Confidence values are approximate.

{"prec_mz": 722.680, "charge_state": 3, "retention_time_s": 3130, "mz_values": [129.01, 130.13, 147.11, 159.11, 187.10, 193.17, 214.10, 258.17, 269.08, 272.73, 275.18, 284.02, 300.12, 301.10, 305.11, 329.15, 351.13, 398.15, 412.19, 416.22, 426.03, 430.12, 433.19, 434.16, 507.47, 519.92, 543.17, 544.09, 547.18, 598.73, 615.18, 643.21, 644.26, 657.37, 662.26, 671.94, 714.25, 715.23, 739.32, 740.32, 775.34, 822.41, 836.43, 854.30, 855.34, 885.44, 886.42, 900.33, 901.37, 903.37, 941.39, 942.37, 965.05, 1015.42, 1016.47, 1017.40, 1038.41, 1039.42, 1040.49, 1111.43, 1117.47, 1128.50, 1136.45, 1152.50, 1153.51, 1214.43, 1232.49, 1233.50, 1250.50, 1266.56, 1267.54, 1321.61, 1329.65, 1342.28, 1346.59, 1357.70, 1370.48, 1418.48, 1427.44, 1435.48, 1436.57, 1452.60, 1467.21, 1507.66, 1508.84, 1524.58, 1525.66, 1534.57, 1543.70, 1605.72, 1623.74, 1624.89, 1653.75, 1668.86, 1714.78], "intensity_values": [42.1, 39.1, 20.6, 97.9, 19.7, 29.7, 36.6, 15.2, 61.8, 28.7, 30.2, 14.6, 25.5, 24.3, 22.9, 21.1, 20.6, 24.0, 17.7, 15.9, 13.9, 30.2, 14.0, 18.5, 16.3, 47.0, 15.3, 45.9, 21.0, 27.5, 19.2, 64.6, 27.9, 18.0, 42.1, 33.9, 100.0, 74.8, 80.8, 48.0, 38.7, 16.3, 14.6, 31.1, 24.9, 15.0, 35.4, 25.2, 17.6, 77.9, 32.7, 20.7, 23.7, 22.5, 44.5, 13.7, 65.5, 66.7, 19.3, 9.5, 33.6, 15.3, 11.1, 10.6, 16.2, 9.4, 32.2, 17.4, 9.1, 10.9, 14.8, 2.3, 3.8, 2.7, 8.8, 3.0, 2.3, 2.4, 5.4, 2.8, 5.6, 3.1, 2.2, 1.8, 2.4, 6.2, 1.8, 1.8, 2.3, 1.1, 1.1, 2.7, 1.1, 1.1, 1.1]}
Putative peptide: HMFQVAWNNPSDPYKGFK [0.99]
Modified residues: none
Molecular formula: C101H140N26O26S
Intensity explained: 46%
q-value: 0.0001
Protein's organism: Xenopus laevis
Observed mass: 2165.018 Da
Residues whose order the peaks leave open: Y14-K15, G16-F17
Peak annotations: 129.01 -> y1-H2O; 147.11 -> y1; 159.11 -> immonium W; 269.08 -> b2; 272.73 -> b4^2+; 351.13 -> y3; 398.15 -> b3-H2O; 416.22 -> b3; 519.92 -> y9^2+; 544.09 -> b4; 615.18 -> a5; 643.21 -> b5; 644.26 -> b5 iso1; 714.25 -> b6 or b12^2+; 739.32 -> y6; 740.32 -> y6 iso1; 836.43 -> y7-H2O; 854.30 -> y7; 900.33 -> b7; 901.37 -> b7 iso1; 941.39 -> y8; 942.37 -> y8 iso1; 1015.42 -> y17^2+; 1038.41 -> y9; 1111.43 -> b9-NH3; 1128.50 -> b9; 1152.50 -> y10; 1266.56 -> y11; 1427.44 -> b12; 1452.60 -> y12; 1524.58 -> b13; 1525.66 -> b13 iso1

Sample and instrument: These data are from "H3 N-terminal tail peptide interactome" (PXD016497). The biological source of the sample is Xenopus laevis. Enzymatic digestion was performed using trypsin. MS2 spectra: HCD, acquired on Orbitrap Fusion. Fragment masses are of low resolution, good to about 0.5 m/z.